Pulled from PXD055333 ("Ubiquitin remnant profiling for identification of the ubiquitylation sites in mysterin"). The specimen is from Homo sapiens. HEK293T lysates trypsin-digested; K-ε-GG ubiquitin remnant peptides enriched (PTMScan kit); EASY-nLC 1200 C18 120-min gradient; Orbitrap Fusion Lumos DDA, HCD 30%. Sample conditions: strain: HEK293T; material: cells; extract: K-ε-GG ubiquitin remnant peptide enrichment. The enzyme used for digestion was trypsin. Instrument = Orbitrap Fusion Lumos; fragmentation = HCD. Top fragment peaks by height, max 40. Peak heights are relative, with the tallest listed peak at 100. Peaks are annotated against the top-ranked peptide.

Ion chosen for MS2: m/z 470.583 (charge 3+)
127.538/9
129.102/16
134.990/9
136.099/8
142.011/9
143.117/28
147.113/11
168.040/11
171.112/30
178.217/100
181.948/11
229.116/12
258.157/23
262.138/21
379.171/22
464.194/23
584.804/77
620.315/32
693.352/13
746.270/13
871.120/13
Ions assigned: 147.113 [y1], 262.138 [y2], 584.804 [y8++], 620.315 [y9++], 171.112 [b2], 129.102 [y1-H2O], 143.117 [a2], 229.116 [internal LD]
Leading candidate: VAAPK(+114.04)HWMLDK - 90%
PTMs: a diglycine remnant of ubiquitin on K5
Molecular formula: C64H100N18O16S
Theoretical neutral mass: 1408.7285 Da
Share of listed intensity explained: 46%
Backbone bonds with an ion: 4 of 10
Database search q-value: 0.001